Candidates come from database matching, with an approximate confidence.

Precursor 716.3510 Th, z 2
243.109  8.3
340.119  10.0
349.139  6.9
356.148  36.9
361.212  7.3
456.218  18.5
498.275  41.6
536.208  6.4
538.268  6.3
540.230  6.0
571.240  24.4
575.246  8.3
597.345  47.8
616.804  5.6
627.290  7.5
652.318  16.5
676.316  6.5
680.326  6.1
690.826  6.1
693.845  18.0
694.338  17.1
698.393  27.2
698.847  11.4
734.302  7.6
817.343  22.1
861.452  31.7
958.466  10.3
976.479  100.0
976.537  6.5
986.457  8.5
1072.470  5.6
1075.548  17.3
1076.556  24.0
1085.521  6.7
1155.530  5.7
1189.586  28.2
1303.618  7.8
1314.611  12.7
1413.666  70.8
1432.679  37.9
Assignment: (+57.02)-ANNVDYTVHSVR - 0.85
PTMs: carbamidomethylation on the N-terminus; Chemical formula: C60H94N20O21; Mass error: -1.9 ppm; Intensity explained: 57%; Organism: Mus musculus; Precursor neutral mass: 1430.687 Da; Stretches of unproven order: S10-R12
Assignments:
y8: 976.479
y5: 597.345
y4: 498.275
y7: 861.452
y10: 1189.586
y6: 698.393
b5: 571.240
b7-H2O: 817.343
b4: 456.218
y9: 1075.548
y11++: 652.318
y8-H2O: 958.466
b3-NH3: 340.119
b2: 243.109
y11: 1303.618
b6: 734.302
y3: 361.212
y9++: 538.268

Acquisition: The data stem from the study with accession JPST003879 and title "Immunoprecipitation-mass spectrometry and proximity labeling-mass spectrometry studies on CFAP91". Taxon: Mus musculus. Conditions of this sample: method: nanoLC-MS/MS, timsTOF Pro. Proteolysis was carried out with trypsin.